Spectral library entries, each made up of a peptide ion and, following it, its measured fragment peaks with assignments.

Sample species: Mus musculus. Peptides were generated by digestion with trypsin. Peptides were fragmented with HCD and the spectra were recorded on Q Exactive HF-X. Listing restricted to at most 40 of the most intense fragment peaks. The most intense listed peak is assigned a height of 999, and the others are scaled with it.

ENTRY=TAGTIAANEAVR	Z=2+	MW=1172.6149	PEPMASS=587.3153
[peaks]
101.071;171, 110.072;144, 120.081;87, 129.102;210, 136.076;181, 143.118;85, 145.097;468 (a2+), 147.113;116, 173.093;346 (b2+), 175.119;169 (y1+),
215.813;115, 217.137;238, 230.114;164 (b3+), 249.160;356, 254.150;74, 258.143;66, 276.155;100, 313.151;275 (b4-H2O+), 331.162;173 (b4+), 416.256;83,
426.235;110 (b5-H2O+), 441.195;89, 448.752;375, 456.239;121, 472.278;524, 492.269;75 (y10-H2O++), 516.803;65, 545.304;71, 569.291;102, 578.310;78 (precursor-H2O++),
659.347;464 (y6+), 673.358;83, 730.385;999 (y7+), 750.389;67, 801.421;150, 843.469;405 (y8+), 896.495;295, 929.480;126, 944.513;88 (y9+), 1001.538;404 (y10+)
Confidence in the match: 99%